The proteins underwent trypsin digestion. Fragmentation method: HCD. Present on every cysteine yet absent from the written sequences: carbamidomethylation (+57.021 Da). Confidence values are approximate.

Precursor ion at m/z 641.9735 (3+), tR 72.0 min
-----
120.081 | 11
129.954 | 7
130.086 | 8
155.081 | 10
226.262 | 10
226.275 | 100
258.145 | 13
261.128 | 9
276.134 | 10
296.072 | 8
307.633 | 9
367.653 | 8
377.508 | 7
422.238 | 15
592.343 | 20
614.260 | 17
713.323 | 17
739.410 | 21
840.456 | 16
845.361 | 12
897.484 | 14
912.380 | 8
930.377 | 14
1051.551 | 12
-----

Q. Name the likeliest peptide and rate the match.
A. LM[Oxidation]THDVCGPGTFGIFQK
Confidence: 0.99

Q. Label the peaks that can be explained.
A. 120.081 (F immonium), 130.086 (y1-NH3), 155.081 (internal-GP), 258.145 (y2-NH3), 261.128 (b2), 276.134 (internal-FQ), 307.633 (b5++), 422.238 (y3), 592.343 (y5), 614.260 (b5), 713.323 (b6), 739.410 (y6), 840.456 (y7), 897.484 (y8), 930.377 (b8), 1051.551 (y10)

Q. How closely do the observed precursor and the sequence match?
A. Computed m/z 641.9746, giving -1.7 ppm error.

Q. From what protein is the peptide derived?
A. Aconitase/3-isopropylmalate dehydratase large subunit alpha/beta/alpha domain-containing protein (CHLRE_01g004500v5, A8JG03, Chlamydomonas reinhardtii), residues 75 to 91.

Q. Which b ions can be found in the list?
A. b2, b5, b6 and b8.

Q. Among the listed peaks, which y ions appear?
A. y3, y5, y6, y7, y8 and y10.